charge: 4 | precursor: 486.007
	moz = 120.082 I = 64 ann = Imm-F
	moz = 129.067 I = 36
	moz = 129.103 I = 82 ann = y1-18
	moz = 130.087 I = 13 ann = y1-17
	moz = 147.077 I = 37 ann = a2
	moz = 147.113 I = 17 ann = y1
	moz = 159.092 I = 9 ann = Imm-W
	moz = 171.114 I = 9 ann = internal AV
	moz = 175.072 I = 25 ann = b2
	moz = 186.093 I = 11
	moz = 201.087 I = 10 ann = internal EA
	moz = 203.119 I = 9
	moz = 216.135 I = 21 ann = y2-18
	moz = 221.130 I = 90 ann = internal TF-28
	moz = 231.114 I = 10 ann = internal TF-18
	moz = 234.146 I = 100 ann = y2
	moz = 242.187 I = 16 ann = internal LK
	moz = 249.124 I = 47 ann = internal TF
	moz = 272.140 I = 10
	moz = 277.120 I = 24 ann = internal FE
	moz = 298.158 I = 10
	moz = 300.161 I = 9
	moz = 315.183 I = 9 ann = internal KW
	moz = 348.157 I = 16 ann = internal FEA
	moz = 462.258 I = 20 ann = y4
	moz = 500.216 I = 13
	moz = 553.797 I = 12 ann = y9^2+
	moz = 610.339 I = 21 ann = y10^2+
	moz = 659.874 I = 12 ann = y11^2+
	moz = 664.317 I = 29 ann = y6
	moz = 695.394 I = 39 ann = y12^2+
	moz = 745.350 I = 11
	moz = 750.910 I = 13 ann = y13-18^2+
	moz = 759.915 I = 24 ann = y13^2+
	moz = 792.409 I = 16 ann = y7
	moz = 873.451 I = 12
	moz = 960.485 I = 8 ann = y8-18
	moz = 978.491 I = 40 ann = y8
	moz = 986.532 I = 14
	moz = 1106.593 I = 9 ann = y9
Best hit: SSTFEAVLKWKSDLDSK
Estimated probability: 0.99
Modified residues: none | Molecular formula: C87H137N21O29 | Monoisotopic mass: 1939.9891 Da | Share of listed intensity explained: 86% | Protein: Ras-related protein Rab-32 (RAB32, Q13637) | Protein positions: 111-127 | Organism: Homo sapiens | Order not fixed by the main ion series: T3-F4, S12-D13, L14-D15

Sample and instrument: This one is from Homo sapiens. The protease used was trypsin. Fragmentation technique: HCD.